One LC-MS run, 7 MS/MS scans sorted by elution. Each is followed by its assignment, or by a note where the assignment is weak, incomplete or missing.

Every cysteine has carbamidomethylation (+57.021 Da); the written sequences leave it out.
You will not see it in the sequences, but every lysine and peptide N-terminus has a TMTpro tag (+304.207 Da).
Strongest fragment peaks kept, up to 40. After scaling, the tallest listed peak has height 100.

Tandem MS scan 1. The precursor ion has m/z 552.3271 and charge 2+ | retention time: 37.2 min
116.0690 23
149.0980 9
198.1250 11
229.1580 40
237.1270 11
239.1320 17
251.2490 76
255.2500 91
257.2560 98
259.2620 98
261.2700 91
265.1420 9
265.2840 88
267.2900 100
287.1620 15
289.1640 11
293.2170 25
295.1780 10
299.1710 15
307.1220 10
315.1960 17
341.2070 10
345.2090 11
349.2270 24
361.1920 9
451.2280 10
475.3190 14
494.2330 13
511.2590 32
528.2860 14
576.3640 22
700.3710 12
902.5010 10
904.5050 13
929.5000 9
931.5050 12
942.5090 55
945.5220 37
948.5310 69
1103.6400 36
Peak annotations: 528.2860 = y4, 700.3710 = y6 +AT, 475.3190 = b2 +VA, 576.3640 = b3 +T, 511.2590 = y4-NH3
Proposed peptides:
* VATPQQR, probability 90%
Formula: C41[13C]7H83N13[15N]2O14; Calculated mass: 1102.6419 Da; Mass error: -2.1 ppm

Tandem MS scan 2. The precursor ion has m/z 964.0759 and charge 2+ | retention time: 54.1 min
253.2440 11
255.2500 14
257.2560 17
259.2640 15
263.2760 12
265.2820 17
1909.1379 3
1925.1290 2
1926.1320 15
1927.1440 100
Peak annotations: 1927.1440 = prec
Proposed peptides:
* EGDKHTLSK, probability 60%
* something unlisted, probability 40%

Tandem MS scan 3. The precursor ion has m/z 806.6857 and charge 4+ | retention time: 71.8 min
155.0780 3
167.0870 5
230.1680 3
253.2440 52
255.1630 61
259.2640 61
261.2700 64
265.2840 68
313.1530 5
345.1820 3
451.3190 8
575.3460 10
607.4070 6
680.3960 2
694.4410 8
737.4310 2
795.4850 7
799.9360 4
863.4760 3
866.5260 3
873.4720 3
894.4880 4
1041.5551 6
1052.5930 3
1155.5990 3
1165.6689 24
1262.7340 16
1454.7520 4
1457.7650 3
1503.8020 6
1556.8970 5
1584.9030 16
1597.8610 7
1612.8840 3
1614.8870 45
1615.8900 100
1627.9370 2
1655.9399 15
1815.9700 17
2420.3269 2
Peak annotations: 451.3190 = y1 +K, 607.4070 = y3 +GV, 694.4410 = y4 +S, 795.4850 = y5 +T, 866.5260 = y6 +A, 1052.5930 = y8 +GE, 1165.6689 = b6, 1262.7340 = b7 +P, 680.3960 = b8++ +P, 1584.9030 = b10 +PQ, 1655.9399 = b11 +A, 1815.9700 = b12 +C, 1556.8970 = a10, 1627.9370 = a11
Proposed peptides:
* KGEQGGPPPQACPSTAGEATSGVK, probability 99%
Formula: C119[13C]21H230N32[15N]6O45S; Calculated mass: 3222.7125 Da; Mass error: +0.4 ppm

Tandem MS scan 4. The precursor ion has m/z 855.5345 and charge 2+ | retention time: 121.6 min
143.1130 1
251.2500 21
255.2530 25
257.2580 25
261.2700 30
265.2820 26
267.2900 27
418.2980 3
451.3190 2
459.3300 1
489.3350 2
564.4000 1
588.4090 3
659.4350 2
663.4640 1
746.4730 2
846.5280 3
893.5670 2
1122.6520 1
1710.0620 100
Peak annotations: 451.3190 = y1 +K, 564.4000 = y2 +L, 663.4640 = y3 +V, 893.5670 = y5 +TE, 1122.6520 = y8 +ASA, 418.2980 = b1 +L, 489.3350 = b2 +A, 588.4090 = b3 +V, 659.4350 = b4 +A, 746.4730 = b5 +S, 846.5280 = prec-H2O++, 1710.0620 = prec
Proposed peptides:
* LAVASATEVLK, probability 90%
Formula: C65[13C]14H138N14[15N]4O22; Calculated mass: 1709.0584 Da; Mass error: -2.3 ppm

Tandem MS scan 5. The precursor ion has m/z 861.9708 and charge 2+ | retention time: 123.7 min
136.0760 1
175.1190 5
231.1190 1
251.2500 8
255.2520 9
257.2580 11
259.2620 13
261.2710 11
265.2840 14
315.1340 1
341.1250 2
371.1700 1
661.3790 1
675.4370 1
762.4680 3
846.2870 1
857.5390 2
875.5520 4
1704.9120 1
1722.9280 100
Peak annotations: 175.1190 = y1 +R, 661.3790 = b4, 1722.9280 = prec, 136.0760 = Imm-Y
Proposed peptides:
* DAGIANILTYPDR, probability 60%
* something unlisted, probability 40%

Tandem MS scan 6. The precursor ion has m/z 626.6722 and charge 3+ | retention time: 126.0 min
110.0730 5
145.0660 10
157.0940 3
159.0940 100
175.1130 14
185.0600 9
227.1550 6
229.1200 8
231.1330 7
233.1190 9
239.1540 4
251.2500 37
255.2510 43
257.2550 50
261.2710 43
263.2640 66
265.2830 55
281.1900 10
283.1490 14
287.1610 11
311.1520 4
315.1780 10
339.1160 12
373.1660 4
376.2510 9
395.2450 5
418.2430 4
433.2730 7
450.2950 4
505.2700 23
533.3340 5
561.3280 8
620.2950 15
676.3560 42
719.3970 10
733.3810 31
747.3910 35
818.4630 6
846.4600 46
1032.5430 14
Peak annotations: 418.2430 = y4, 505.2700 = y5 +S, 620.2950 = y6 +D, 733.3810 = y7 +L, 376.2510 = b1 +A, 433.2730 = b2 +G, 561.3280 = b3 +Q, 676.3560 = b4 +D, 747.3910 = b5 +A, 846.4600 = b6 +V, 1032.5430 = b7 +W, 533.3340 = a3, 719.3970 = a5, 818.4630 = a6, 159.0940 = Imm-W
Proposed peptides:
* AGQDAVWLLDSGSVR, probability 99%
Formula: C76[13C]7H133N21[15N]2O26; Calculated mass: 1876.9968 Da; Mass error: -1.1 ppm

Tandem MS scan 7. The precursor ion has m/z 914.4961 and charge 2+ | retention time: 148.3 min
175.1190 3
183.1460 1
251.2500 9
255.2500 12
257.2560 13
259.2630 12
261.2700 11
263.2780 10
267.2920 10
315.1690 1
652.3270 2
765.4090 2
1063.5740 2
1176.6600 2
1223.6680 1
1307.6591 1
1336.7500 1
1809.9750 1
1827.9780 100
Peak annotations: 175.1190 = y1 +R, 1063.5740 = y9, 1176.6600 = y10 +L, 652.3270 = b3 +TMD, 765.4090 = b4 +L, 1827.9780 = prec
Proposed peptides:
* TMDLPFLETSTLR, probability 90%
Formula: C75[13C]7H135N17[15N]2O25S; Calculated mass: 1826.9773 Da; Mass error: +0.2 ppm

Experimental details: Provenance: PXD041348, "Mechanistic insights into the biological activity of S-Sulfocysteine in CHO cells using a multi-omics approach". Species: Cricetulus griseus. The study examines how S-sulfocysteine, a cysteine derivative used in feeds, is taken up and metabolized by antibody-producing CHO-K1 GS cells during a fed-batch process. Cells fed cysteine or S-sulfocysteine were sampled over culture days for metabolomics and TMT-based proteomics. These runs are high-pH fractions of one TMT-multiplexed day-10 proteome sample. Conditions of this sample: run type: fraction series; strain: CHO-K1 GS; material: cells; extract: tryptic peptides, high pH reversed-phase fraction; fraction: fraction 3. The enzyme used for digestion was trypsin. The instrument was timsTOF Pro.